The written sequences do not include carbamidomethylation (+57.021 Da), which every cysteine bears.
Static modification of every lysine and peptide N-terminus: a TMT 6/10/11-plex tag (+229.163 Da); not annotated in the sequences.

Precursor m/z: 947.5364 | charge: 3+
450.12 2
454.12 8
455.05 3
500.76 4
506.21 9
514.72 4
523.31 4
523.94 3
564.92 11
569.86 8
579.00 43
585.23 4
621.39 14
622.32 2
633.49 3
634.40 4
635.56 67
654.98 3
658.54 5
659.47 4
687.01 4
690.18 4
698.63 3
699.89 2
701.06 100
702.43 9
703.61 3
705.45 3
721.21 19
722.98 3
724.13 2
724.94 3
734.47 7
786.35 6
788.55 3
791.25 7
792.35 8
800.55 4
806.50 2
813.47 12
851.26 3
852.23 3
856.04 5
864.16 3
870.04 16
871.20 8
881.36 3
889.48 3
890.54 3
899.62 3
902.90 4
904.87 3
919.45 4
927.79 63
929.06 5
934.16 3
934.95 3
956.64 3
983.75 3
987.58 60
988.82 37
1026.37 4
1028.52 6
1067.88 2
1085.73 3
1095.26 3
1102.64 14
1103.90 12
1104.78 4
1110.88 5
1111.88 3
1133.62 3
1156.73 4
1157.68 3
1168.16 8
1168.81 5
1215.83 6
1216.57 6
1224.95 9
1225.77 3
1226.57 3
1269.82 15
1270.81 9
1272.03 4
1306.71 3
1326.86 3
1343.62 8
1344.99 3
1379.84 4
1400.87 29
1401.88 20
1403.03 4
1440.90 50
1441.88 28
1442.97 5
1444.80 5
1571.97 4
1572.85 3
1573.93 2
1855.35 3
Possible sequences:
1. AKPWSQIMPQLDPVGLDLFAR: 99%
Modified residues: only the fixed ones
Theoretical neutral mass: 2839.5824 Da
Precursor mass error: +1.7 ppm
Protein match: cyclin-dependent kinase (PAPYR_4366, A0ABQ8UK80)
Location: 256-276
Order not shown by the fragments: A1-K2, P3-Q6, P13-G15, F19-R21
Interpreted peaks:
506.21 y4
621.39 y5
734.47 y6
987.58 y9
1102.64 y10
1343.62 y12
1440.90 y13
721.21 y13^2+
1571.97 y14
658.54 b2
1156.73 b6
579.00 b6^2+
1269.82 b7
635.56 b7^2+
1400.87 b8
701.06 b8^2+
813.47 b10^2+
870.04 b11^2+
927.79 b12^2+
1168.16 b17^2+
1224.95 b18^2+
622.32 y5 M+1
1157.68 b6 M+1
1401.88 b8 M+1
1441.88 y13 M+1
1572.85 y14 M+1

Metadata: Biological source: Paratrimastix pyriformis. Sample details: material: cells; tmt channels: differential centrifugation subcellular fractions (LOPIT). Protein digestion was performed with trypsin. Fragment spectra were generated by CID and measured on Orbitrap Fusion. Fragment tolerance: 0.5 m/z.